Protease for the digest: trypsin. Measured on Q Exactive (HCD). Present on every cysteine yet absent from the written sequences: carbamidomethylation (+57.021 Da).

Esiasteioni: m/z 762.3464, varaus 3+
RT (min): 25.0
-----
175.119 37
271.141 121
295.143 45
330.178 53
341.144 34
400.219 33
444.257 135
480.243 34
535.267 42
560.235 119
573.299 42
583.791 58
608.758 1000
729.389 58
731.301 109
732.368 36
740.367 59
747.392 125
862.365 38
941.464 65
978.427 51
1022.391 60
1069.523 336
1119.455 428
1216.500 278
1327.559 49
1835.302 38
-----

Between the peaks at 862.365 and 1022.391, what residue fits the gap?
The interval measures 160.026 and matches cysteine (C) with carbamidomethylation, residue mass 160.031.

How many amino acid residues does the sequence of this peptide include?
Peptide length = 19 residues.

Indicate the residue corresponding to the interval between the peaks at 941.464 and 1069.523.
The spacing comes out at 128.059. That corresponds to glutamine (Q), residue mass 128.059.

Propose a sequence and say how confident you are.
SK[+114.0429]AAKEPDQPPCCEEPTAR
Certainty: 0.98

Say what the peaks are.
175.119: y1 | 330.178: b2 | 341.144: int PDQ | 400.219: int AAKE | 444.257: y4 | 535.267: b9++ | 560.235: y9++ | 573.299: y5 | 583.791: b10++ | 608.758: y10++ | 729.389: b6 | 862.365: y7 | 941.464: b8 | 978.427: y17++ | 1022.391: y8 | 1069.523: b9 | 1119.455: y9 | 1216.500: y10 | 1327.559: y11-NH3

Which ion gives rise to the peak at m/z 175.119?
m/z 175.119 is labelled y1, which refers to the last residue (R), charge 1+.

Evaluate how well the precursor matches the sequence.
The error is -1.7 ppm relative to the theoretical m/z of 762.3477.